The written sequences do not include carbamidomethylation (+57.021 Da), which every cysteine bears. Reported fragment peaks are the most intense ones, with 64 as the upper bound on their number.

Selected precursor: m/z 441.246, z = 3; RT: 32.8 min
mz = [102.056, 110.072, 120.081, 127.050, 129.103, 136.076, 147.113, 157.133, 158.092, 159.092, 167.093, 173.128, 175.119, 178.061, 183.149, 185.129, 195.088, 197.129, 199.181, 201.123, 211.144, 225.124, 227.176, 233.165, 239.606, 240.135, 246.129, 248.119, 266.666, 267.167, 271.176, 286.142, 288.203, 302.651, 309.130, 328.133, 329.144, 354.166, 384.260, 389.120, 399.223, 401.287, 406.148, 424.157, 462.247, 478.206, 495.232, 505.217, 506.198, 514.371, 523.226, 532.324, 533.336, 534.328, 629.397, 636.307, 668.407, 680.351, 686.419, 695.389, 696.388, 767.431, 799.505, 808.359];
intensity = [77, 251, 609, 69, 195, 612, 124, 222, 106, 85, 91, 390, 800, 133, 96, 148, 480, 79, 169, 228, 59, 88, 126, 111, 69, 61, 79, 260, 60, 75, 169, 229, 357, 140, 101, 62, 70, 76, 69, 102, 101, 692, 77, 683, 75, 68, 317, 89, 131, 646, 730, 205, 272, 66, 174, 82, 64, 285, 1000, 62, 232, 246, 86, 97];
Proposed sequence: GHNDVIGDILIR (99%)
Modifications: none | Molecular formula: C57H96N18O18 | Monoisotopic mass: 1320.7150 Da | Matched intensity: 58% | Bonds covered: 10 of 11 | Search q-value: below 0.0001 | Protein match: Intersectin 2 (EmuJ_000513400, A0A068Y3U7) | Species: Echinococcus multilocularis | Neutral mass: 1320.716 Da
Peak annotations: y1 (175.119) | y2 (288.203) | y3 (401.287) | y4 (514.371) | y5 (629.397) | y6 (686.419) | y7 (799.505) | b2 (195.088) | b3 (309.130) | b4 (424.157) | b5 (523.226) | b6 (636.307) | b8 (808.359) | y1-NH3 (158.092) | y2-NH3 (271.176) | y3-NH3 (384.260) | y6-H2O (668.407) | b4-H2O (406.148) | b5-H2O (505.217) | b5-NH3 (506.198) | a2 (167.093) | a5 (495.232) | internal-IL-CO (199.181) | internal-IL (227.176) | internal-IGD (286.142) | internal-NDV (329.144) | internal-IGDI (399.223) | H immonium (110.072)

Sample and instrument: Species: Echinococcus multilocularis. The study characterises the proteome of in vitro grown Echinococcus multilocularis metacestodes, comparing vesicle tissue, vesicle fluid and conditioned culture medium, plus vesicle fluid from infected mice, and uses targeted proteomics to follow uptake of HA-tagged antigen B subunits. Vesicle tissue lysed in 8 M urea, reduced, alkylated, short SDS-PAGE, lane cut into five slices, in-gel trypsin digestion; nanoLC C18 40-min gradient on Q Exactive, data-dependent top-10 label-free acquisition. Experimental condition: material: metacestode vesicle tissue; method: nanoLC C18, Q Exactive, data-dependent label-free. Digestion was done with trypsin. For these spectra the fragmentation method was HCD.